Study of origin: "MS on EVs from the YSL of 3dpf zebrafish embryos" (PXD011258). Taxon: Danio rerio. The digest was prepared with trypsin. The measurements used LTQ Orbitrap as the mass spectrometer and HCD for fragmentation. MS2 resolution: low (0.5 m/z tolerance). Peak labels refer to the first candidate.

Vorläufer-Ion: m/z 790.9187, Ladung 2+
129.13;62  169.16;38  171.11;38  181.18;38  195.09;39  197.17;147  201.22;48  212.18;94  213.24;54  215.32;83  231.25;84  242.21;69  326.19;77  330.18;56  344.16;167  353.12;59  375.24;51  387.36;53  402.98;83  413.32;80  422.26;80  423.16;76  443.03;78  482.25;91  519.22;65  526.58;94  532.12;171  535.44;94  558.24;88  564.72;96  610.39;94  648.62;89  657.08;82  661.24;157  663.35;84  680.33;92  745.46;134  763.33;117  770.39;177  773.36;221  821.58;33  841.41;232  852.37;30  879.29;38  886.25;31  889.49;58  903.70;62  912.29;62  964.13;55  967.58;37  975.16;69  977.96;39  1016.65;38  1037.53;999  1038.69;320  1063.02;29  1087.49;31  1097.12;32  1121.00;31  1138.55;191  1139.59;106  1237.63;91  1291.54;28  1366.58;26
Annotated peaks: 197.17 -> b2-H2O, 215.32 -> b2, 326.19 -> b3-H2O, 344.16 -> b3, 519.22 -> y5, 610.39 -> y13-H2O²⁺, 770.39 -> y8, 841.41 -> y9, 1037.53 -> y11, 1038.69 -> y11 13C, 1138.55 -> y12, 1139.59 -> y12 13C, 1237.63 -> y13, 1366.58 -> y14
What it could be:
  ITEVTPVAGPPEGGTR (0.90)
Elemental formula: C68H113N19O24
Intensity explained: 44%
Bonds covered: 7 of 15
From protein: Plexin-A2 (plxna2, A0AC58IM67)
Location: 868-883
Taxon: Danio rerio
Measured neutral mass: 1579.823 Da
Order not shown by the fragments: I1-T2, P6-V7, G9-P11, E12-R16